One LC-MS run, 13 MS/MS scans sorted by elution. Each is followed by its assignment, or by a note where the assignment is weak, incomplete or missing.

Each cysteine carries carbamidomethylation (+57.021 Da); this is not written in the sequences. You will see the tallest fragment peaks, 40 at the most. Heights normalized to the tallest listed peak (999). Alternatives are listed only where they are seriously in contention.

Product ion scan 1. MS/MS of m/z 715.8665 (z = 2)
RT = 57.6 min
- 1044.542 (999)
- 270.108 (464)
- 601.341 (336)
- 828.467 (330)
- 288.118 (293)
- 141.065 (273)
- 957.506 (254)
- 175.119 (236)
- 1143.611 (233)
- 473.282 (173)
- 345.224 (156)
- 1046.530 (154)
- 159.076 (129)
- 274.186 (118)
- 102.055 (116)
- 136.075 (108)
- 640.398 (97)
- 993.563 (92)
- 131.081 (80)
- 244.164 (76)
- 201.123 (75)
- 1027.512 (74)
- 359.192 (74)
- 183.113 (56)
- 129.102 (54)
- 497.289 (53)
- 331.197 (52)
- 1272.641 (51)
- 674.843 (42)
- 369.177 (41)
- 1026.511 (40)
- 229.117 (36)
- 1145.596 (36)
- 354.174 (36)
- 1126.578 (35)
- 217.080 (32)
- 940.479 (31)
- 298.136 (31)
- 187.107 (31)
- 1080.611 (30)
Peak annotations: {"immonium E": 102.055, "a2": 131.081, "b2-H2O": 141.065, "b2": 159.076, "y1": 175.119, "VS internal": 187.107, "Q(+0.98)V-CO internal": 201.123, "SE internal": 217.080, "Q(+0.98)V internal": 229.117, "b3-H2O": 270.108, "y2": 274.186, "b3": 288.118, "y3": 345.224, "b4-H2O": 369.177, "y4": 473.282, "y5": 601.341, "y7": 828.467, "y8-NH3": 940.479, "y8": 957.506, "y9-NH3": 1027.512, "y9": 1044.542, "y10-NH3": 1126.578, "y10": 1143.611, "y11": 1272.641}
Sequences that fit: {"GTQ(+0.98)VSENLQQAVR": 0.99}
Modifications: deamidation on Q3; Error: +1.6 ppm; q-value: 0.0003

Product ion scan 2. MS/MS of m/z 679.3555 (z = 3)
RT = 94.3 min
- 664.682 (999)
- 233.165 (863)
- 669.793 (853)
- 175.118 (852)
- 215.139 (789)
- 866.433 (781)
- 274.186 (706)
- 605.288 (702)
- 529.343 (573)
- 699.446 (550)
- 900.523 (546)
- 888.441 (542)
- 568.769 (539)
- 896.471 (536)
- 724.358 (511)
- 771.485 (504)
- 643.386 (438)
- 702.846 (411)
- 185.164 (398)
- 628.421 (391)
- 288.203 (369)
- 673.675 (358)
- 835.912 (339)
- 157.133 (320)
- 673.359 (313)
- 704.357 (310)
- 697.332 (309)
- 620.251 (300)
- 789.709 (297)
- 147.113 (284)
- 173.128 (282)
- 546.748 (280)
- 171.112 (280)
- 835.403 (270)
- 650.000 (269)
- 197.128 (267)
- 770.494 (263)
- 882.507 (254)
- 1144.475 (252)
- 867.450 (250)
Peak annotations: {"y1": 175.118, "a2": 233.165, "y2": 288.203, "y9-H2O^2+": 568.769, "y5": 643.386, "precursor-H2O^3+": 673.359, "precursor-NH3^3+": 673.675, "b12^2+": 697.332, "y12^2+": 724.358, "y6": 771.485, "b15-NH3^2+": 866.433, "b8": 882.507, "y15^2+": 888.441, "y7": 900.523}
Sequences that fit: {"FLTNLPPVTDEKIQNLR + a calcium ion in place of two protons (+37.947 Da) (site open)": 0.90}

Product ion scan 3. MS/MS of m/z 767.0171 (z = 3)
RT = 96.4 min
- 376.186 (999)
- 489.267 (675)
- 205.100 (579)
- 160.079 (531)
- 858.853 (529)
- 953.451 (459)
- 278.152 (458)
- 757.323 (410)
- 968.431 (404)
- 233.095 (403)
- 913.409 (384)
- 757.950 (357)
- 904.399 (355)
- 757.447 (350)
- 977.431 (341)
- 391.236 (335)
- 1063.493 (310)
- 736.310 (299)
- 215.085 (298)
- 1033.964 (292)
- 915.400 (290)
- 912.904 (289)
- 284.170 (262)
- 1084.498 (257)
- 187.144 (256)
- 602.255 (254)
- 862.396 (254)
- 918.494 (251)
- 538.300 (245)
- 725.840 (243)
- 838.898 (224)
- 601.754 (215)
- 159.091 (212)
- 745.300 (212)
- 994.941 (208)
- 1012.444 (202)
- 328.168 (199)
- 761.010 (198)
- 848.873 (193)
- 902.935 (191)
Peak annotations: {"immonium W": 159.091, "a2": 205.100, "b2-H2O": 215.085, "b2": 233.095, "y2": 284.170, "b3-H2O": 328.168, "y11^2+": 725.840, "precursor-H2O^3+": 761.010, "y14^2+": 862.396, "y15-NH3^2+": 904.399, "y15^2+": 912.904, "y15^2+ M+1": 913.409, "y16-H2O^2+": 968.431, "y16^2+": 977.431, "y17^2+": 1033.964, "y18^2+": 1084.498}
Sequences that fit: {"MTIETGSEPQVYNVEIWHK, carrying a calcium ion in place of two protons (+37.947 Da) at an undetermined site": 0.40, "none of these": 0.60}

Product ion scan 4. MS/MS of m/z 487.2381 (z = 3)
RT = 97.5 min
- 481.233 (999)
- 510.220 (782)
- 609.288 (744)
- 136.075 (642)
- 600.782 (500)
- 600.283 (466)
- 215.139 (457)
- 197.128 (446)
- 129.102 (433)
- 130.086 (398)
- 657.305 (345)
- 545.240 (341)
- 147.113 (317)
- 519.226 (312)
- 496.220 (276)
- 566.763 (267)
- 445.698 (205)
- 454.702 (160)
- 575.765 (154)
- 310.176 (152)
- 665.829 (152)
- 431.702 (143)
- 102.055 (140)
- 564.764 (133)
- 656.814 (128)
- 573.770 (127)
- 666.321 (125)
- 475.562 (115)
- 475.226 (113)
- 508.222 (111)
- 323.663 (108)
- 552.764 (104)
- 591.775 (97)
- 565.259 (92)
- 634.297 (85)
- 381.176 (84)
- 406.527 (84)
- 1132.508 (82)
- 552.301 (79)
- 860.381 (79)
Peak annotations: {"a1": 102.055, "y1-H2O": 129.102, "y1-NH3": 130.086, "immonium Y": 136.075, "y1": 147.113, "a2": 215.139, "y2": 310.176, "y10^3+": 406.527, "precursor-H2O^3+": 481.233, "y8-H2O^2+": 508.222, "y4": 552.301, "y9-H2O^2+": 564.764, "y9-NH3^2+": 565.259, "y9^2+": 573.770, "y10-H2O^2+": 600.283, "y10-H2O^2+ M+1": 600.782, "y10^2+": 609.288, "y11^2+": 665.829, "b10-H2O": 1132.508}
Sequences that fit: {"ELAIQVSEELYK + a calcium ion in place of two protons (+37.947 Da) (site open)": 0.90}

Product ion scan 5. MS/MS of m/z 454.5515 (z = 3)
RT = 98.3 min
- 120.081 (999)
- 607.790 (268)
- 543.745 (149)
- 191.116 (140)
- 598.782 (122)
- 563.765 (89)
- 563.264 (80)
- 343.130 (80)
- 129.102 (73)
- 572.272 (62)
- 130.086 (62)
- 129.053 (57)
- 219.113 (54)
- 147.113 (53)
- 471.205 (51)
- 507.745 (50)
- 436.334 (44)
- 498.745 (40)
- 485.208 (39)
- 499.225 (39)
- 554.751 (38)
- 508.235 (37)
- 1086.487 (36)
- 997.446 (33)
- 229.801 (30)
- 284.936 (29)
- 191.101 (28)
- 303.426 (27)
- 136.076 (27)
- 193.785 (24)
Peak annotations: {"immonium F": 120.081, "y1-H2O": 129.102, "y1-NH3": 130.086, "y1": 147.113, "a2": 191.116, "b2": 219.113, "y9-H2O^2+": 498.745, "y9^2+": 507.745, "y10-H2O^2+": 563.264, "y10-NH3^2+": 563.765, "y10^2+": 572.272, "y11-H2O^2+": 598.782, "y11^2+": 607.790}
Sequences that fit: {"FAEGIEVGQVFK with a calcium ion in place of two protons (+37.947 Da); the site is not settled": 0.40, "none of these": 0.60}

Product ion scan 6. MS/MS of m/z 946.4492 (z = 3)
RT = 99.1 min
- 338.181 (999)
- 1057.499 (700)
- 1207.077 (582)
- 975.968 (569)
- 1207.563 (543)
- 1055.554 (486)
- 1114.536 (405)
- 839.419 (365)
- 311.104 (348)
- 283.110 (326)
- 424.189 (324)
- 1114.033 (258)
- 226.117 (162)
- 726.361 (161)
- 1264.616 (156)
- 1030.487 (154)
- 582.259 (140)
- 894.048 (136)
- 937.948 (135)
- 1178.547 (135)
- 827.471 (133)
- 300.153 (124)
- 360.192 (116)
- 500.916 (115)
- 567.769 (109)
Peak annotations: {"a2": 283.110, "LGE internal": 300.153, "b2": 311.104, "y2": 338.181, "b3-CH4SO": 360.192, "b3": 424.189, "y4": 582.259, "y15^2+": 839.419, "y18^2+": 975.968, "y19^2+": 1057.499, "y20^2+": 1114.033, "y20^2+ M+1": 1114.536, "y21^2+": 1178.547, "y22^2+": 1207.077, "y11-H2O": 1264.616}
Sequences that fit: {"M(+15.99)YLGEIYGTDNIPAYAAPARAEDYR selected as M+1": 0.90}
Modifications: oxidation on M1; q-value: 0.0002

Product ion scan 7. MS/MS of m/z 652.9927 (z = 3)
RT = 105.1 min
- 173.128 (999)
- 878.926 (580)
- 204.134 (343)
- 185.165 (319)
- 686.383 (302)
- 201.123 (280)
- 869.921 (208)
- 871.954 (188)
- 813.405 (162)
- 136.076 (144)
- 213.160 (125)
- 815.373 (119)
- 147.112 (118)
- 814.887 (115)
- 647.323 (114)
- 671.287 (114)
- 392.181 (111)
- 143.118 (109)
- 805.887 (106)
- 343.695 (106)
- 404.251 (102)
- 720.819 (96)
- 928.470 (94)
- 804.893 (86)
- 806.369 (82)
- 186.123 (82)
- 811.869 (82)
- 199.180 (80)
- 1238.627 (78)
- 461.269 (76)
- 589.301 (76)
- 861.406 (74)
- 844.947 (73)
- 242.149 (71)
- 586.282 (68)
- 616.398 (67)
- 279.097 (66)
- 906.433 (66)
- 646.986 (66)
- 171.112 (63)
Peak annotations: {"GL-CO internal": 143.118, "y1": 147.112, "GL internal": 171.112, "a2": 173.128, "VI-CO internal": 185.165, "y2-H2O": 186.123, "b2": 201.123, "y2": 204.134, "VI internal": 213.160, "y4": 404.251, "b11-NH3^2+": 586.282, "y6": 616.398, "precursor-H2O^3+": 646.986, "precursor-H2O^3+ M+1": 647.323, "b12^2+": 671.287, "b13^2+": 720.819, "y15-NH3^2+": 804.893, "b15-H2O^2+": 811.869, "y15^2+": 813.405, "y16-H2O^2+": 869.921, "y16^2+": 878.926}
Sequences that fit: {"TVMNELKDSGLDVISIGK + a calcium ion in place of two protons (+37.947 Da) (site open)": 0.40, "none of these": 0.60}

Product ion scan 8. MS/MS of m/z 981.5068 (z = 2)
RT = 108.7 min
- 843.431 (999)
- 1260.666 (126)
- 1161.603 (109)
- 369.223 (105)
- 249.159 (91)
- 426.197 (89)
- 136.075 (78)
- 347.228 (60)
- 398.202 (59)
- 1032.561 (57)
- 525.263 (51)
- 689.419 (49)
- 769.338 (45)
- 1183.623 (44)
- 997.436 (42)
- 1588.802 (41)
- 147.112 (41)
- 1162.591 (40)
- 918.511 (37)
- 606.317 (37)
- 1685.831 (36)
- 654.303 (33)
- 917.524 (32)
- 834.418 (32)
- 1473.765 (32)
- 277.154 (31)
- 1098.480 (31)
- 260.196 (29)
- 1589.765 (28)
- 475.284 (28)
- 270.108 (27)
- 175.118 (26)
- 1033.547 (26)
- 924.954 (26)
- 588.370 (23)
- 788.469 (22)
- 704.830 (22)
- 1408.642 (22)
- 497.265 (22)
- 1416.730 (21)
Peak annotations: {"immonium Y": 136.075, "y1": 147.112, "a2": 249.159, "y2": 260.196, "PN(+0.98)G internal": 270.108, "b2": 277.154, "y3": 347.228, "PN(+0.98)GGV internal": 426.197, "y4": 475.284, "PN(+0.98)GGVV internal": 525.263, "y5": 588.370, "y6": 689.419, "y16-H2O^2+": 834.418, "y16^2+": 843.431, "y8": 917.524, "y17^2+": 924.954, "y9": 1032.561, "y10": 1161.603, "y11": 1260.666, "y13": 1416.730, "y14": 1473.765, "y15": 1588.802, "y16": 1685.831}
Sequences that fit: {"LYPN(+0.98)GGVVEDEVTLQSIK": 0.99}
Modifications: deamidation on N4; Error: -0.1 ppm; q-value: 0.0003

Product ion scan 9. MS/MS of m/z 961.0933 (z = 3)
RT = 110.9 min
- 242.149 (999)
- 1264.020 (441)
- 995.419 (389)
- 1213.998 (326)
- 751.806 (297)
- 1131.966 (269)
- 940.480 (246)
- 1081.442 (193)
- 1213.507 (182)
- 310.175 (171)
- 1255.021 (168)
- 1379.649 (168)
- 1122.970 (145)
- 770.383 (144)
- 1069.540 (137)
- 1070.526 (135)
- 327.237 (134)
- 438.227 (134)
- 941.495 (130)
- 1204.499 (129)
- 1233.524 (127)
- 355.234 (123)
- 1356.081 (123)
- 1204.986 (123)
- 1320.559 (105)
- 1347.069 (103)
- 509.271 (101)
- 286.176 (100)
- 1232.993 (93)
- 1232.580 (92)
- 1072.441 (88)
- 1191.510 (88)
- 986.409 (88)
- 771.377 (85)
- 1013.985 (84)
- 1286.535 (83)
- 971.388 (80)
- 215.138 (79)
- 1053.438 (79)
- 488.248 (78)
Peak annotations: {"IT internal": 215.138, "b3": 242.149, "AIT internal": 286.176, "y2": 310.175, "a4": 327.237, "b4": 355.234, "y5": 509.271, "y7": 770.383, "y9": 940.480, "y19-H2O^2+": 986.409, "y19^2+": 995.419, "y10": 1069.540, "y21-H2O^2+": 1072.441, "y21^2+": 1081.442, "y22-H2O^2+": 1122.970, "y22^2+": 1131.966, "y23-H2O^2+": 1204.499, "y23-NH3^2+": 1204.986, "y23^2+": 1213.507, "y23^2+ M+1": 1213.998, "y11": 1232.580, "y24-H2O^2+": 1255.021, "y24^2+": 1264.020, "y25^2+": 1320.559, "y26-H2O^2+": 1347.069, "y26^2+": 1356.081, "y12": 1379.649}
Sequences that fit: {"AVAITYTGDGGASQGDFYEGINFAGAYK with a calcium ion in place of two protons (+37.947 Da) (unlocalised)": 0.90}

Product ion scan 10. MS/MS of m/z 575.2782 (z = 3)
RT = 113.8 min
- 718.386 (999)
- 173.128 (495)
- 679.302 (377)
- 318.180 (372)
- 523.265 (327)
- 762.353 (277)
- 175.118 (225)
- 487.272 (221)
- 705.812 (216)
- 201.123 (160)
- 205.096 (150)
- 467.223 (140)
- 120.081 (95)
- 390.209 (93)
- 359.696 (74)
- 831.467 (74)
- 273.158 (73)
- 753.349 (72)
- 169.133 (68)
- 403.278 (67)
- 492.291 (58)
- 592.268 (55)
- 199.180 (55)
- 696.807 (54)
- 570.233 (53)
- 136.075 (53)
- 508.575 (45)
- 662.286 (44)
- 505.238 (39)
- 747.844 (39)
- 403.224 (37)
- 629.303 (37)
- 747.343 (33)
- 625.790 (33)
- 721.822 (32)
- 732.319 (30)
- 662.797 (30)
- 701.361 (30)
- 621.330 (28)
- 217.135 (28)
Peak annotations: {"immonium Y": 136.075, "a2": 173.128, "y1": 175.118, "b2": 201.123, "y3": 467.223, "y13^3+": 508.575, "y9^2+": 570.233, "y5": 679.302, "y12-H2O^2+": 696.807, "y12^2+": 705.812, "y13-H2O^2+": 753.349, "y13^2+": 762.353}
Sequences that fit: {"SLLSAIPLPDPDYER and a calcium ion in place of two protons (+37.947 Da), position not fixed by the fragments": 0.90}

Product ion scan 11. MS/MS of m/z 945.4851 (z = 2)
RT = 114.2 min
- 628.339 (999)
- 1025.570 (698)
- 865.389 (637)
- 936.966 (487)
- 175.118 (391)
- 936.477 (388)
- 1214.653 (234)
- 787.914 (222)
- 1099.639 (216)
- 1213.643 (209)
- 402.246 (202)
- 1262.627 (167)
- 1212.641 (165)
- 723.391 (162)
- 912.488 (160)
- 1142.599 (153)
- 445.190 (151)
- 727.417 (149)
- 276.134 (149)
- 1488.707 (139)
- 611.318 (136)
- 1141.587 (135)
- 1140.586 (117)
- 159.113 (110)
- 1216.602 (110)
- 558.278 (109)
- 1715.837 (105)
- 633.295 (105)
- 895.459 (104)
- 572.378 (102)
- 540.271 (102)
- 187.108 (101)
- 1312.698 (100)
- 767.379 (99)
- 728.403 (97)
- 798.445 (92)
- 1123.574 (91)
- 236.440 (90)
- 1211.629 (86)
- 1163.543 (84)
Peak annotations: no ion series assigned
Sequences that fit: none found

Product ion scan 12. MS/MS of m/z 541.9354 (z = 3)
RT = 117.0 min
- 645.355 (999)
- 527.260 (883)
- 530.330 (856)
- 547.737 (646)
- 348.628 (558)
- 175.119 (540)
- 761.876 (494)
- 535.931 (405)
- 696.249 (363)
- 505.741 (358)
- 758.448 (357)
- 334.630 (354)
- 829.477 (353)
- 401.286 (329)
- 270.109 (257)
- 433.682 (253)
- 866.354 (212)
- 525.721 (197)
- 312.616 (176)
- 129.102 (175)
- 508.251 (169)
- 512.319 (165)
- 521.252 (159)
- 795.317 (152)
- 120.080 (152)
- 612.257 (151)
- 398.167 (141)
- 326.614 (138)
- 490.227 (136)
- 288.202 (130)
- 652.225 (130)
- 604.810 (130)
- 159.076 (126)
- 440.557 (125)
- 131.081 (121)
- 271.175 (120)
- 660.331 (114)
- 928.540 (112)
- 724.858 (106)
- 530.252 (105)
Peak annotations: {"a2": 131.081, "b2": 159.076, "y1": 175.119, "b3-H2O": 270.109, "y2-NH3": 271.175, "y2": 288.202, "b4-H2O": 398.167, "y3": 401.286, "y13^3+": 508.251, "y4-H2O": 512.319, "y4": 530.330, "precursor-H2O^3+": 535.931, "y10^2+": 604.810, "y5": 645.355, "y11-NH3^2+": 660.331, "b6": 696.249, "y13^2+": 761.876, "b7": 795.317, "y7": 829.477, "b8": 866.354, "y8": 928.540}
Sequences that fit: {"TGEQLEVALDELIR with a calcium ion in place of two protons (+37.947 Da); the site is not settled": 0.90}

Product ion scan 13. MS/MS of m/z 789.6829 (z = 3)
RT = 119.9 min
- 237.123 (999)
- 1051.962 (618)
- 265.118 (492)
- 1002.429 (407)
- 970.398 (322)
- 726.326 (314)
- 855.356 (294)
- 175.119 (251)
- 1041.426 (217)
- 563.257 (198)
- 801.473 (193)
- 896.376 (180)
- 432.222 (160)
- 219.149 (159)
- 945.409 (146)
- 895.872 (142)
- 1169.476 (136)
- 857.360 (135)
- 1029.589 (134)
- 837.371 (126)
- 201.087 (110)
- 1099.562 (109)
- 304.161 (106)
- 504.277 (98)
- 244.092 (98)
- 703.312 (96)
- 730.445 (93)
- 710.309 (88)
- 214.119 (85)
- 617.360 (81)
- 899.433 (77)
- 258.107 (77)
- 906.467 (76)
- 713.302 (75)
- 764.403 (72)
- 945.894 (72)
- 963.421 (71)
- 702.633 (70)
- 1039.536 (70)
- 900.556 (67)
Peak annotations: {"y1": 175.119, "VN internal": 214.119, "a2": 237.123, "DQ internal": 244.092, "QE internal": 258.107, "b2": 265.118, "y2": 304.161, "y3": 432.222, "y4": 563.257, "b6-H2O": 710.309, "y5": 726.326, "y6": 855.356, "b7": 857.360, "y14^2+": 895.872, "y14^2+ M+1": 896.376, "y15^2+": 945.409, "y7": 970.398, "y16^2+": 1002.429, "y8": 1041.426, "y17^2+": 1051.962, "y9": 1169.476}
Sequences that fit: {"TYVNVEEILDQADEYMQER + a sodium ion in place of a proton (+21.982 Da) (site open)": 0.90}

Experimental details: Material from Bacillus atrophaeus ATCC 9372 was analysed. Digestion of the proteins employed trypsin. Instrument used: Q Exactive HF.